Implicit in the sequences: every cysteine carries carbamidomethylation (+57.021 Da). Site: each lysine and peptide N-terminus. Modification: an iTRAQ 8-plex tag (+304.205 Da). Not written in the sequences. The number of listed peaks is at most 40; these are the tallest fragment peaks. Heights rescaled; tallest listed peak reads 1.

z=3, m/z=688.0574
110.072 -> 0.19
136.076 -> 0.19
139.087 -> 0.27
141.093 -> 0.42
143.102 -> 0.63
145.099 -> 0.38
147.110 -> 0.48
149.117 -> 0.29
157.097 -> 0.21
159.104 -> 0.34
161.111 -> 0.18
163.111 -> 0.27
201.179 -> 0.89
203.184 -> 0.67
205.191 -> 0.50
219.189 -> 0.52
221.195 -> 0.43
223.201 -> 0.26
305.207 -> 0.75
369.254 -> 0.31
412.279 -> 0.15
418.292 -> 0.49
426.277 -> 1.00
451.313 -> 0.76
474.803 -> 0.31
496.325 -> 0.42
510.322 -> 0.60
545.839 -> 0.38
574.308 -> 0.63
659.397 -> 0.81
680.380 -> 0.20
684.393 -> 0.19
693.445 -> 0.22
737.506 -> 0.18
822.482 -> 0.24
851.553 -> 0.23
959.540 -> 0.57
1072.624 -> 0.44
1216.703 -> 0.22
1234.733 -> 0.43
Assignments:
- 451.313: y1 +K
- 680.380: y3 +ND
- 737.506: b1 +K
- 369.254: b1++
- 851.553: b2 +N
- 426.277: b2++
- 474.803: b3++ +P
- 510.322: b4++ +A
- 545.839: b5++ +A
- 136.076: imm Y
- 305.207: whole tag
ID: KNPAAYENDK (very high, 99%)
PTMs: only the fixed ones
Elemental formula: C70[13C]21H148N23[15N]3O27
Precursor error: -5.8 ppm
Share of listed intensity explained: 30%

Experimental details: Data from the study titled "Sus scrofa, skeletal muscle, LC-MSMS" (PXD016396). Species of origin: Sus scrofa domesticus. Muscle lysed in SDS/urea buffer with PMSF, reduced with TCEP, alkylated with iodoacetamide, trypsin digested, iTRAQ 8-plex labelled, pooled and fractionated; nano-LC-MS/MS on an Orbitrap instrument. Conditions of this sample: run type: fraction series; strain: Duroc x Landrace x Large White crossbred; material: longissimus dorsi skeletal muscle; multiplexed diets: control (1.31% lysine), lysine deficiency (0.83% lysine), lysine rescue, pooled reference; fraction: 8. Proteolysis was carried out with trypsin. Which instrument and fragmentation? Orbitrap Fusion and HCD.